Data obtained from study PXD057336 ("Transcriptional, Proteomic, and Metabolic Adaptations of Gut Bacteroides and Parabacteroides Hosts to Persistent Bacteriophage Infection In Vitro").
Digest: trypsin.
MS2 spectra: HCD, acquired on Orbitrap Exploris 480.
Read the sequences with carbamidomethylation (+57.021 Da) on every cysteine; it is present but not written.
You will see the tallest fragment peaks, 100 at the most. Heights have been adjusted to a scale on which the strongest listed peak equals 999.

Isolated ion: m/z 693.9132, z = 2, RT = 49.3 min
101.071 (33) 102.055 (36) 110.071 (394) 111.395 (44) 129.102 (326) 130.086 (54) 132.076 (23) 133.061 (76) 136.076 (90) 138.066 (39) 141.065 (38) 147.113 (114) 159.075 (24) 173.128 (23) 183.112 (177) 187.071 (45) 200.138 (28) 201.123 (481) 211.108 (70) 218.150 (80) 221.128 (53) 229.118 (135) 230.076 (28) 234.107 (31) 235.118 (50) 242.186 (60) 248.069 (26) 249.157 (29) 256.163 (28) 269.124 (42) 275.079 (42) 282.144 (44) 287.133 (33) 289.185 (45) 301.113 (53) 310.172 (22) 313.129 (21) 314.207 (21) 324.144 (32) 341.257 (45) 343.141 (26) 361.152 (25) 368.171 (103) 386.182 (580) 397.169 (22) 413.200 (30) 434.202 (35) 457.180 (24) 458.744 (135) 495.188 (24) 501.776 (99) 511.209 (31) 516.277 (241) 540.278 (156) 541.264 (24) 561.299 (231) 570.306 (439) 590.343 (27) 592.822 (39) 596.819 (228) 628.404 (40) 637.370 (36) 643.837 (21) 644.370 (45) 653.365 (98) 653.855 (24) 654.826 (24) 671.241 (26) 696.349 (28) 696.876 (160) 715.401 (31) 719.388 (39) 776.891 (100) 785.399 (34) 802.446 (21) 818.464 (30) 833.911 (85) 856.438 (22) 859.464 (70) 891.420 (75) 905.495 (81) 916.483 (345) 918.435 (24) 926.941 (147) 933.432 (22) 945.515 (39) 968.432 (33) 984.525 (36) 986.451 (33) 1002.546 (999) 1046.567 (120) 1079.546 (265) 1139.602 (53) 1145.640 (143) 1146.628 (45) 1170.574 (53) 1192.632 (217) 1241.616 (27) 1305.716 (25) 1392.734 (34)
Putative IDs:
1) IKVTSTEPVATLK (prob. 90%)
PTMs: none | Formula: C62H111N15O20 | Calculated monoisotopic mass: 1385.8130 Da | Matched intensity: 11% | Bonds covered: 6 of 12 | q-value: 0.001 | Neutral mass: 1385.812 Da | Order not shown by the fragments: S5-E7, P8-L12
Peak identities: 102.055 (Imm-E) | 129.102 (y1-H2O) | 130.086 (y1-NH3) | 147.113 (y1) | 242.186 (b2) | 341.257 (b3) | 628.404 (y6) | 637.370 (y12++) | 945.515 (y9) | 1046.567 (y10) | 1145.640 (y11)
Probable second peptide in the scan: TFHPSVESTLAAK, 2+, precursor 694.36. Ions: 218.150 (y2) | 289.185 (y3) | 386.182 (b3) | 719.388 (y7) | 818.464 (y8) | 905.495 (y9) | 986.451 (b9) | 1002.546 (y10) | 1139.602 (y11) | 1170.574 (b11) | 1241.616 (b12)